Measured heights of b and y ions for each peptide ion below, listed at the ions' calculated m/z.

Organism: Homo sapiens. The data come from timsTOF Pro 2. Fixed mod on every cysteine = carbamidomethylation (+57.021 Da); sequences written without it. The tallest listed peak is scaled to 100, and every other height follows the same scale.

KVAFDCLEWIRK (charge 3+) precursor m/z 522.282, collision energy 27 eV
303.214; 61 y2 / 416.298; 70 y3 / 502.771; 71 y7^2+ / 560.284; 75 y8^2+ / 561.303; 48 b5 / 602.377; 47 y4 /
633.819; 74 y9^2+ / 669.337; 45 y10^2+ / 709.866; 32 b11^2+ / 718.871; 100 y11^2+ / 721.334; 46 b6 / 731.420; 51 y5 /
834.418; 63 b7 / 844.504; 40 y6 / 963.460; 90 b8 / 1149.540; 45 b9

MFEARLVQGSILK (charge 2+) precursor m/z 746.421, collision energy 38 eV
260.197; 86 y2 / 373.281; 71 y3 / 460.313; 51 y4 / 479.196; 24 b4 / 517.334; 71 y5 / 635.297; 31 b5 /
645.393; 53 y6 / 744.461; 46 y7 / 748.381; 41 b6 / 847.449; 80 b7 / 857.545; 55 y8 / 975.508; 59 b8 /
1032.530; 10 b9 / 1119.562; 71 b10 / 1213.726; 17 y11 / 1232.646; 59 b11 / 1345.730; 100 b12

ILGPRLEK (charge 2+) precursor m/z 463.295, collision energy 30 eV
381.250; 9 b4 / 537.351; 12 b5 / 545.341; 11 y4 / 642.393; 22 y5 / 650.435; 8 b6 / 699.415; 100 y6 /
779.477; 12 b7 / 812.499; 68 y7

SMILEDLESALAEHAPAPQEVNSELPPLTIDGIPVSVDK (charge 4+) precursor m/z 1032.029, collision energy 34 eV
262.140; 37 y2 / 332.164; 23 b3 / 448.240; 43 y4 / 521.793; 49 y10^2+ / 572.316; 79 y11^2+ / 644.361; 56 y6 /
689.317; 36 b6 / 725.911; 100 y14^2+ / 757.445; 28 y7 / 802.401; 31 b7 / 805.890; 36 b15^2+ / 814.467; 23 y8 /
889.935; 44 b17^2+ / 929.494; 31 y9 / 947.512; 27 y18^2+ / 1042.578; 87 y10 / 1061.568; 58 y20^2+ / 1116.546; 49 b21^2+ /
1143.626; 10 y11 / 1173.568; 32 b22^2+ / 1174.123; 35 y22^2+ / 1338.147; 27 b25^2+ / 1450.815; 21 y14